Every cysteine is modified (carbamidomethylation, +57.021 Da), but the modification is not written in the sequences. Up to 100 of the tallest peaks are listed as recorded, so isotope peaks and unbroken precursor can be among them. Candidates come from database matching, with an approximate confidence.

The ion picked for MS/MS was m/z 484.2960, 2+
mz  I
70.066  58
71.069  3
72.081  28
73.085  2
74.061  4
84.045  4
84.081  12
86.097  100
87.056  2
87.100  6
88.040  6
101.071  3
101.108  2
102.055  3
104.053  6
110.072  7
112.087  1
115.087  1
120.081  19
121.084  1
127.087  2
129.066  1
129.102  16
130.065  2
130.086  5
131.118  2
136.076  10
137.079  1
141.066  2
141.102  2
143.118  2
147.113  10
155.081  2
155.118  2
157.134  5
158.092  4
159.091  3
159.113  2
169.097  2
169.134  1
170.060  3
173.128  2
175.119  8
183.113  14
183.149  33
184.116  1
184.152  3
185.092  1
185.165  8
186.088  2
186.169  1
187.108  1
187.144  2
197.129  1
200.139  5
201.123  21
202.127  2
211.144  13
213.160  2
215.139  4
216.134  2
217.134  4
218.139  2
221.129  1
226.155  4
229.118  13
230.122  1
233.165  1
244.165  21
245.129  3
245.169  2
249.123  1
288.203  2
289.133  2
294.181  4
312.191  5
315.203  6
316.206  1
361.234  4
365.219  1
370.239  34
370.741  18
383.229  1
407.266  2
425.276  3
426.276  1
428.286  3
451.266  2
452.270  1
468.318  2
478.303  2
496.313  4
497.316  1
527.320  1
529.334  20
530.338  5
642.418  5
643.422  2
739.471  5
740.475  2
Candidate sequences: {"LDPITLAPK": "almost certain"}
Modifications: none; Monoisotopic mass: 966.5750 Da; Mass error: +2.5 ppm; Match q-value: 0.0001; Protein match: Histidine ammonia-lyase (hutH, B6ERX8); Location: 181-189; Organism: Aliivibrio salmonicida; Observed mass: 966.577 Da; Order taken from the database: L1-D2
Fragment annotation: y1 +K 147.113, y2 +P 244.165, y3 +A 315.203, y4 +L 428.286, y5 +T 529.334, y6 +I 642.418, y7 +P 739.471, y7++ 370.239, b2 +LD 229.118, y1-H2O 129.102, y1-NH3 130.086, y2-H2O 226.155, y7-H2O++ 361.234, a2 201.123, internal-AP-CO 141.102, internal-AP 169.097, internal-PI-CO 183.149, internal-IT-CO 187.144, internal-IT-H2O 197.129, internal-PI 211.144, internal-IT 215.139, internal-PIT-H2O 294.181, internal-PIT 312.191, internal-TLAP 383.229, internal-PITL 425.276, internal-PITLA 496.313, imm(P) 70.066, imm(T) 74.061, imm(K-NH3) 84.081, imm(L/I) 86.097, imm(D) 88.040, imm(K) 101.108, imm(P) M+1 71.069, imm(L/I) M+1 87.100, internal-PI-CO M+1 184.152, a2 M+1 202.127, b2 M+1 230.122, y2 M+1 245.169, y3 M+1 316.206, y7++ M+1 370.741, internal-PITL M+1 426.276, internal-PITLA M+1 497.316, y5 M+1 530.338, y6 M+1 643.422, y7 M+1 740.475

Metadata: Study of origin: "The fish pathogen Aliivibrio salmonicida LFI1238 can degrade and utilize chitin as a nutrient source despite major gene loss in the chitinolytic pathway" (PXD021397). This one is from Aliivibrio salmonicida LFI1238. Recorded for this sample: strain: LFI1238; medium: minimal medium with 1% beta-chitin as sole carbon source; time: mid-exponential phase. Proteolytic enzyme: trypsin. Fragmentation: HCD; instrument: Q Exactive.